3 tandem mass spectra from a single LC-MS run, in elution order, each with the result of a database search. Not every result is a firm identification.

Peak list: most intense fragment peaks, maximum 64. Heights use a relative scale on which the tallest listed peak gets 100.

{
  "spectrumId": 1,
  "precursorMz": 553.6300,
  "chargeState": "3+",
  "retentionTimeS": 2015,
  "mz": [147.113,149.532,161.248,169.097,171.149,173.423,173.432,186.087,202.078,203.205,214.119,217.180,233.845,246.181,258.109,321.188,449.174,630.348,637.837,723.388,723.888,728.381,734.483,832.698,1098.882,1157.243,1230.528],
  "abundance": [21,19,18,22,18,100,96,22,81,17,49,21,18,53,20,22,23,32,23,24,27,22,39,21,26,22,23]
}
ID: VNADATDTHLYLVVK (0.90)
Annotation: {"y1": 147.11, "b2": 214.12, "y2": 246.18, "int. ADA": 258.11, "y11²⁺": 630.35, "y13²⁺": 723.39, "y13²⁺+i": 723.89, "y6": 734.48}

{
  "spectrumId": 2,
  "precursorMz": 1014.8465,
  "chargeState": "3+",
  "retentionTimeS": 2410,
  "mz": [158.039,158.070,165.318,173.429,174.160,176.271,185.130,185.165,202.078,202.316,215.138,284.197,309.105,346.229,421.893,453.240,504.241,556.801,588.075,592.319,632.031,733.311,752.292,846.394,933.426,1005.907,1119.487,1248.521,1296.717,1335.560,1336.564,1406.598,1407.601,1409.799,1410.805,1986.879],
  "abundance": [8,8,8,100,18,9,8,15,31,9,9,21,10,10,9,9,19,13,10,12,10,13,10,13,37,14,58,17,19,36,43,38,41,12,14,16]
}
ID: LVALTQEKNDLALQVASEGESLNDAEER (0.90)
Annotation: {"int. AL": 185.13, "a2": 185.17, "int. LT": 215.14, "b3": 284.20, "y4": 504.24, "b10²⁺": 556.80, "y6": 733.31, "y7": 846.39, "y8": 933.43, "y10": 1119.49, "b12": 1296.72, "y12": 1335.56, "y12+i": 1336.56, "y13": 1406.60, "y13+i": 1407.60, "b13": 1409.80, "b13+i": 1410.81}

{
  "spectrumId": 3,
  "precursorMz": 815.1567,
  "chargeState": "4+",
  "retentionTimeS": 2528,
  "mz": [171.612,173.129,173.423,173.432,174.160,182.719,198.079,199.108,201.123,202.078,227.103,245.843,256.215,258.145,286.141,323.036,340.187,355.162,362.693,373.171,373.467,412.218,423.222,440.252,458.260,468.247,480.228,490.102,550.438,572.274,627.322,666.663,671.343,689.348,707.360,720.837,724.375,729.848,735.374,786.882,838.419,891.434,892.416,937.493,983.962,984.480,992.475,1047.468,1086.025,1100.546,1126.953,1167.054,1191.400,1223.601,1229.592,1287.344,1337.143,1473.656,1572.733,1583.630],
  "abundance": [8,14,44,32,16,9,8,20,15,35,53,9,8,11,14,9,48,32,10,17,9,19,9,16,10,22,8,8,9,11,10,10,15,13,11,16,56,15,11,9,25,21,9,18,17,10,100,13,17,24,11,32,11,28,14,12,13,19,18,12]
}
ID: unknown
Seems to contain ions of: DGLSLVPELYSVPADKVDEEYVNPHSVER, 4+, precursor 814.91. Ions: b3 286.14, b4 373.17, y5 627.32, y6 724.38, y7 838.42, y9 1100.55, y10 1229.59, y12 1473.66, y13 1572.73

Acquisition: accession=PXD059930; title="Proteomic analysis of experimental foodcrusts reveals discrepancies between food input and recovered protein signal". Salmon, beef fat and beetroot were mixed in 20% steps (21 mixtures), cooked repeatedly in ceramic vessels and the charred foodcrust was sampled after the 1st, 5th and 9th cooking and after 52 days of burial. Proteomics tested how well the recovered proteins reflect the food input. This deposit holds a few food reference runs and a foodcrust run. Foodcrust extracted in 6 M GuHCl, reduced/alkylated (TCEP/CAA), SP3 bead clean-up, trypsin digestion, C18 ZipTip desalting; nanoLC C18 on Orbitrap Fusion, positive mode DDA top12, HCD. Proteolysis was carried out with trypsin. Fragmentation: HCD; instrument: Orbitrap Fusion.